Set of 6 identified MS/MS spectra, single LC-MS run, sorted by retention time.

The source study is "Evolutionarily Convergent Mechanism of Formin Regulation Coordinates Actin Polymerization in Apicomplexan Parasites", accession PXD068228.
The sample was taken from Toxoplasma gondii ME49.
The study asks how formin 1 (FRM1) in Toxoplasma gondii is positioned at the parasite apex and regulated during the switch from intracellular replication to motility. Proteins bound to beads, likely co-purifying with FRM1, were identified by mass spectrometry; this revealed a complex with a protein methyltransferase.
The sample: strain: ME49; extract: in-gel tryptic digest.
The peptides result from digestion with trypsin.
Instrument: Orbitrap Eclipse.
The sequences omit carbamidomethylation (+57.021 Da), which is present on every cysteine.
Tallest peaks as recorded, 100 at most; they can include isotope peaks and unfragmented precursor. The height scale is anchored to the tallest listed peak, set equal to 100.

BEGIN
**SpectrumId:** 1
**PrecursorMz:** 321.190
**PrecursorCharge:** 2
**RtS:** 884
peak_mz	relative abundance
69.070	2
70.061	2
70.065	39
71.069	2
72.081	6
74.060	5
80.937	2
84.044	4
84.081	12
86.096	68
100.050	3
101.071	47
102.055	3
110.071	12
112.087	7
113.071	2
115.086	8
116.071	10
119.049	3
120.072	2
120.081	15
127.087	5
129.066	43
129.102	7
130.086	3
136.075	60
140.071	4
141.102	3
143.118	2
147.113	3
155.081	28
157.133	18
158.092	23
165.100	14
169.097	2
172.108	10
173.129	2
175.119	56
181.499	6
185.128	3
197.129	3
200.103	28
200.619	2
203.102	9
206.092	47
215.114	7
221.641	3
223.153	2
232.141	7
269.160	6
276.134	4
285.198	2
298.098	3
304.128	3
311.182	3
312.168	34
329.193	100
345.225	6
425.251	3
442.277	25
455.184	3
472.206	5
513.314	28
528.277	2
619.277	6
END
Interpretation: GAALPGR (98%)
Cleavages seen: 5 of 6; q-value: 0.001; From protein: Uncharacterized protein (TGME49_308860, A0A125YYN9); Observed mass: 640.365 Da
Assigned peaks: 70.065 immonium P, 71.069 immonium P iso1, 86.096 immonium L/I, 101.071 a2, 112.087 immonium R-NH3, 127.087 int. PG-CO, 129.066 b2, 155.081 int. PG, 157.133 int. AL-CO, 158.092 y1-NH3, 172.108 a3, 175.119 y1, 185.128 int. AL, 200.103 b3, 215.114 y2-NH3, 221.641 y4++, 232.141 y2, 311.182 y3-H2O, 312.168 y3-NH3, 329.193 y3, 425.251 y4-NH3, 442.277 y4, 513.314 y5

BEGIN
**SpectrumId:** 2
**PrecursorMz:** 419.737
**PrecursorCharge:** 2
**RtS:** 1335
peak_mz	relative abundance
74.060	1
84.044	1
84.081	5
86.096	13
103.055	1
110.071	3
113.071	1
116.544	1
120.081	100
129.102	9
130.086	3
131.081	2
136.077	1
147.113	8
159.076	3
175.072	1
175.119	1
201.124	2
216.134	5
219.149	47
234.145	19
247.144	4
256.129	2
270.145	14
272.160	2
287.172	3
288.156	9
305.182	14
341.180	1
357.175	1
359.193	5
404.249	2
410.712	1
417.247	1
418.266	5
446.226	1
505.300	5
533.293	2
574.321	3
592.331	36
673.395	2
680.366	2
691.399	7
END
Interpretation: FVSSLASK (99%)
Cleavages seen: 6 of 7; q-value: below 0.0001; From protein: Myosin-D (Q9XYF6); Observed mass: 837.459 Da
Assigned peaks: 84.081 immonium K-NH3, 86.096 immonium L/I, 120.081 immonium F, 129.102 y1-H2O, 130.086 y1-NH3, 131.081 int. AS-CO, 147.113 y1, 159.076 int. AS, 175.072 int. SS, 201.124 y4-NH3++, 216.134 y2-H2O, 219.149 a2, 234.145 y2, 247.144 b2, 272.160 int. SLA, 287.172 y3-H2O, 288.156 y3-NH3, 305.182 y3, 359.193 int. SSLA, 505.300 y5, 574.321 y6-H2O, 592.331 y6, 673.395 y7-H2O, 691.399 y7

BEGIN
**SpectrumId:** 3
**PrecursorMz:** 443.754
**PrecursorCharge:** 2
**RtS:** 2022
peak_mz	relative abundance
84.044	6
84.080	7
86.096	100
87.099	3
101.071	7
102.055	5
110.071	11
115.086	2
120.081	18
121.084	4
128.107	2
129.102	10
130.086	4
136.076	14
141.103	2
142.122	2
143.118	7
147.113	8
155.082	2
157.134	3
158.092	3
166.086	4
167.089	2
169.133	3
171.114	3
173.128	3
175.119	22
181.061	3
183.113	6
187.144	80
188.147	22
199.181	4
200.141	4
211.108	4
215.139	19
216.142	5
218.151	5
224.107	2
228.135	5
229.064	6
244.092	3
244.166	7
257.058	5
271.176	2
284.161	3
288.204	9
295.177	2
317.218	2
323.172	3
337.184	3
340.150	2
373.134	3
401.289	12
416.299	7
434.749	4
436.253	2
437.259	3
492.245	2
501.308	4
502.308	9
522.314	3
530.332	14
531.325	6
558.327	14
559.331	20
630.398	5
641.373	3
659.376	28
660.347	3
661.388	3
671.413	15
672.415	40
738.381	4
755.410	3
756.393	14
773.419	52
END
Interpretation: INEELIR (98%)
Cleavages seen: 6 of 6; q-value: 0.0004; From protein: PWI domain-containing protein (TGME49_311160, A0A125YVB3); Observed mass: 885.493 Da
Assigned peaks: 84.044 immonium E-H2O, 86.096 immonium L/I, 87.099 immonium L/I iso1, 102.055 immonium E, 158.092 y1-NH3, 175.119 y1, 200.141 a2, 211.108 b2-NH3, 228.135 b2, 244.092 int. NE, 271.176 y2-NH3, 288.204 y2, 340.150 b3-NH3, 401.289 y3, 434.749 parent-H2O++, 530.332 y4, 659.376 y5, 755.410 y6-H2O, 756.393 y6-NH3, 773.419 y6

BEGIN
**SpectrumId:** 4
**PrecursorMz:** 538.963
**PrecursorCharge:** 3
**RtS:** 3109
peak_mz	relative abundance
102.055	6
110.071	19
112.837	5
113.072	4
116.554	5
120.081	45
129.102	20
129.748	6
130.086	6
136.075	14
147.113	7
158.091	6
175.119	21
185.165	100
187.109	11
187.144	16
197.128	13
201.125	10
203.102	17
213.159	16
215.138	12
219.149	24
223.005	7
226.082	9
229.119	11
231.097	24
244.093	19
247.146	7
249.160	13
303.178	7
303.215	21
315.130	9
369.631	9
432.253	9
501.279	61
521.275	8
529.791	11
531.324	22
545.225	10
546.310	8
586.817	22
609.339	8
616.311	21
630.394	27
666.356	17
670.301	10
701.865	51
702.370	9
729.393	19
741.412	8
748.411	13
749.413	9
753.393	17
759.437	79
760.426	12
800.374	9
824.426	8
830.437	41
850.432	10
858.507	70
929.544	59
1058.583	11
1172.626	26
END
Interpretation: LVTENEAVEVVEKR (99%)
Cleavages seen: 11 of 13; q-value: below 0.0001; From protein: Pumilio-family RNA binding repeat-containing protein (TGME49_260600, S8F7J5); Observed mass: 1613.867 Da
Assigned peaks: 102.055 immonium E, 158.091 y1-NH3, 175.119 y1, 185.165 a2, 201.125 int. VT, 203.102 int. TE-CO, 213.159 b2, 226.082 int. EN-H2O, 229.119 int. VE, 231.097 int. TE, 244.093 int. EN, 303.215 y2, 315.130 int. NEA, 432.253 y3, 529.791 y9++, 531.324 y4, 586.817 y10++, 630.394 y5, 701.865 y12++, 702.370 y12++ iso1, 759.437 y6, 858.507 y7, 929.544 y8, 1058.583 y9, 1172.626 y10

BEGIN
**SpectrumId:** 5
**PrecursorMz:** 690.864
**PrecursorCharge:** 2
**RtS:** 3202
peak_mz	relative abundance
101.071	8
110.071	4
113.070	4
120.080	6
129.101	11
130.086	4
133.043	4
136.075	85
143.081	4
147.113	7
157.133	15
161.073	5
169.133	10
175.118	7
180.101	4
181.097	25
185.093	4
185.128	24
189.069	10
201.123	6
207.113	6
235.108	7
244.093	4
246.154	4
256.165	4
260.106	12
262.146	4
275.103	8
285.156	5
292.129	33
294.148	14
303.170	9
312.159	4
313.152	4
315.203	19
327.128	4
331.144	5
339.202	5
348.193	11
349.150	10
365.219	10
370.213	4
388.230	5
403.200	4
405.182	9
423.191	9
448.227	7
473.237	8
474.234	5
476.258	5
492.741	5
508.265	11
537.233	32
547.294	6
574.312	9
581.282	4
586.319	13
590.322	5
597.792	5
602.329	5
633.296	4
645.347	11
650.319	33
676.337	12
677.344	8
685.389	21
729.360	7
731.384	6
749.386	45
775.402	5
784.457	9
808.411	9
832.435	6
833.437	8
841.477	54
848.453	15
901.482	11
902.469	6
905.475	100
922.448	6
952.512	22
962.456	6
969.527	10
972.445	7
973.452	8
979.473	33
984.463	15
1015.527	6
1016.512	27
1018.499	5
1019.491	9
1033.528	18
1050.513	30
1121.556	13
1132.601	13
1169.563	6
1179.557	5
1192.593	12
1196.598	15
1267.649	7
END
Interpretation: LAYQGVVLNEM[+15.9949]K (99%)
Cleavages seen: 11 of 11; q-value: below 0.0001; From protein: Peptidase M16 inactive domain-containing protein (TGME49_227948, S8G6E0); Observed mass: 1379.713 Da
Assigned peaks: 101.071 immonium Q, 129.101 y1-H2O, 130.086 y1-NH3, 136.075 immonium Y, 147.113 y1, 157.133 a2, 185.128 b2, 207.113 int. AY-CO, 235.108 int. AY, 244.093 int. NE, 256.165 int. GVV, 285.156 int. QGV, 292.129 int. YQ, 294.148 y2, 348.193 b3, 349.150 int. YQG, 405.182 y3-H2O, 423.191 y3, 473.237 y4-CH4SO, 508.265 y9-H2O++, 537.233 y4, 586.319 y5-CH4SO, 633.296 y5-NH3, 650.319 y5, 685.389 y6-CH4SO, 731.384 y6-H2O, 749.386 y6, 784.457 y7-CH4SO, 841.477 y8-CH4SO, 848.453 y7, 905.475 y8, 1015.527 y9-H2O, 1016.512 y9-NH3, 1033.528 y9, 1132.601 y10-CH4SO, 1196.598 y10, 1267.649 y11

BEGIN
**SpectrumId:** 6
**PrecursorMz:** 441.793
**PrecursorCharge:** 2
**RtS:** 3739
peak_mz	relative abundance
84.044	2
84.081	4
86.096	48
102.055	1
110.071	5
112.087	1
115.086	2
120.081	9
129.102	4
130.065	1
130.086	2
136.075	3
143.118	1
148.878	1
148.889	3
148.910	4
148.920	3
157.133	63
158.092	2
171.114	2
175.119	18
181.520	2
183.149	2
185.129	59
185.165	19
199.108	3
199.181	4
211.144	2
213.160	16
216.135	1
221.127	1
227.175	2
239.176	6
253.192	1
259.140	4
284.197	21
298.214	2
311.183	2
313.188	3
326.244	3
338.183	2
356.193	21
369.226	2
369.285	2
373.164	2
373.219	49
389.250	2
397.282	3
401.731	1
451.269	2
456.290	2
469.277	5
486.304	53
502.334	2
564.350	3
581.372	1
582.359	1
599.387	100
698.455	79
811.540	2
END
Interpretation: ALVLLPTR (99%)
Cleavages seen: 6 of 7; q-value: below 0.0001; From protein: DEAD/DEAH box RNA helicase family protein (TGME49_219200, S8EN05); Observed mass: 881.571 Da
Assigned peaks: 86.096 immonium L/I, 112.087 immonium R-NH3, 157.133 a2, 158.092 y1-NH3, 171.114 int. PT-CO, 175.119 y1, 183.149 int. LP-CO, 185.129 b2, 185.165 int. LV-CO, 199.108 int. PT, 199.181 int. LL-CO, 211.144 int. LP, 213.160 int. LV, 227.175 int. LL, 259.140 y2-NH3, 284.197 b3, 326.244 int. LVL, 356.193 y3-NH3, 369.285 a4, 373.219 y3, 397.282 b4, 469.277 y4-NH3, 486.304 y4, 581.372 y5-H2O, 582.359 y5-NH3, 599.387 y5, 698.455 y6, 811.540 y7